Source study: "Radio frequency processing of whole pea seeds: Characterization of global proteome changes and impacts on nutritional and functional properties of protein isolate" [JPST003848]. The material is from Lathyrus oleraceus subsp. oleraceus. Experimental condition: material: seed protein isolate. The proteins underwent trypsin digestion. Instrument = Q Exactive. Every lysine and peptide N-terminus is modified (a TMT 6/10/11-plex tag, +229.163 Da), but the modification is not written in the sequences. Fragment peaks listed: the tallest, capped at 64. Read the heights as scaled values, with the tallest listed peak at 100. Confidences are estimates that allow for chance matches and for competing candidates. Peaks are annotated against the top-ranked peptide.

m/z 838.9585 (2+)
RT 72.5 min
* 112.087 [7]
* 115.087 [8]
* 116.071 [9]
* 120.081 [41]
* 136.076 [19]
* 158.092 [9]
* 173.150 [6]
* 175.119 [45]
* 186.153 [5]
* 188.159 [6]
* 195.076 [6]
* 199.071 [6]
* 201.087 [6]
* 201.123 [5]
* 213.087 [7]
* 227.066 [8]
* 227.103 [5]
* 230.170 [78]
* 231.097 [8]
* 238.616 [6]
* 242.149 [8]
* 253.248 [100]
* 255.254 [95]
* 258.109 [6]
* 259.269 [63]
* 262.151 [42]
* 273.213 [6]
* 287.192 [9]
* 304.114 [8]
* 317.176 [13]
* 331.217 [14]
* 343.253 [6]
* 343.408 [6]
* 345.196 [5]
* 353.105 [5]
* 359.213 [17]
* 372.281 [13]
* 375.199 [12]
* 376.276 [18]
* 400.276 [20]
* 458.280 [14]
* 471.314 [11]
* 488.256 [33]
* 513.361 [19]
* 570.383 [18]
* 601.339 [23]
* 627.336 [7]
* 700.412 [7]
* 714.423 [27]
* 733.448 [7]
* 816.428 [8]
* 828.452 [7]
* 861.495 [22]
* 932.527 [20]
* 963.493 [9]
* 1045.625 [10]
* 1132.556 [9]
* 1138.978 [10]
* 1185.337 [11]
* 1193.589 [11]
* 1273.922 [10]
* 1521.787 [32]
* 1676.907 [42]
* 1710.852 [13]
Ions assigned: y(1) +R (175.119); y(3) +AE (375.199); y(7) (816.428); y(8) +F (963.493); b(1) +E (359.213); b(2) +E (488.256); b(3) +L (601.339); b(4) +L (714.423); b(5) +F (861.495); b(6) +A (932.527); y(1)-NH3 (158.092); a(1) (331.217); p (1676.907); R-NH3 immonium (112.087); F immonium (120.081); cleaved tag (230.170)
Peptide call: EELLFALQEAER, probability 0.99
PTMs: only the fixed ones; Molecular formula: C72[13C]4H122N17[15N]O24; Calculated mass: 1675.8984 Da; Error: +2.4 ppm; Protein match: Chaperone protein ClpB1 (KIW84_041583, A0A9D4XD03); Taxon: Pisum sativum